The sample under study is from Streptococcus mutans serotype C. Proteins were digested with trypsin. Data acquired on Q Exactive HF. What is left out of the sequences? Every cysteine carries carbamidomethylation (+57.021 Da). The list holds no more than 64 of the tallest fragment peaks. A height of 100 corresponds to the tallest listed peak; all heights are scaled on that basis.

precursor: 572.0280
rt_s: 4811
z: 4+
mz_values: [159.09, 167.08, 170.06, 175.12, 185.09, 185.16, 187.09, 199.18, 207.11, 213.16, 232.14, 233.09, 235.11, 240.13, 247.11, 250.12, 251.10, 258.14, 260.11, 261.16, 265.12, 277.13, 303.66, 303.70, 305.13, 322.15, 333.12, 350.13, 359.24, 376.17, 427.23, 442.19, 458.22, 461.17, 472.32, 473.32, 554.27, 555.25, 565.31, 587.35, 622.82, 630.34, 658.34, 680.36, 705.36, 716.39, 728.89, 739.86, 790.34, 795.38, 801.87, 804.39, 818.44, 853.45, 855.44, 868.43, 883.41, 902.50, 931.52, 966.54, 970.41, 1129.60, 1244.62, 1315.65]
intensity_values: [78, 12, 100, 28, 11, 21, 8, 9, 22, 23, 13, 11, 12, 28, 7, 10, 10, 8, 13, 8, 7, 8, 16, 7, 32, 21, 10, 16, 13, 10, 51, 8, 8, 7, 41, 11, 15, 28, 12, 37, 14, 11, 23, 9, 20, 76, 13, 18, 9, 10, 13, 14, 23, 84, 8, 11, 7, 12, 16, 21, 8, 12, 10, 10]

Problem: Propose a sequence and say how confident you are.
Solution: WYAEKEYADYLHEDLAIR (0.99)

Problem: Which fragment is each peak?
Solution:
* 159.09 = imm. W
* 175.12 = y(1)
* 207.11 = internal YA-CO
* 235.11 = internal YA
* 240.13 = internal EK-H2O
* 258.14 = internal EK
* 322.15 = a(2)
* 350.13 = internal YAD
* 359.24 = y(3)
* 427.23 = y(7)²⁺
* 458.22 = internal AEKE
* 472.32 = y(4)
* 565.31 = y(9)²⁺
* 587.35 = y(5)
* 622.82 = y(10)²⁺
* 658.34 = y(11)²⁺
* 716.39 = y(6)
* 739.86 = y(12)²⁺
* 790.34 = b(6)-NH3
* 795.38 = y(13)-H2O²⁺
* 804.39 = y(13)²⁺
* 853.45 = y(7)
* 868.43 = y(14)²⁺
* 966.54 = y(8)
* 1129.60 = y(9)
* 1244.62 = y(10)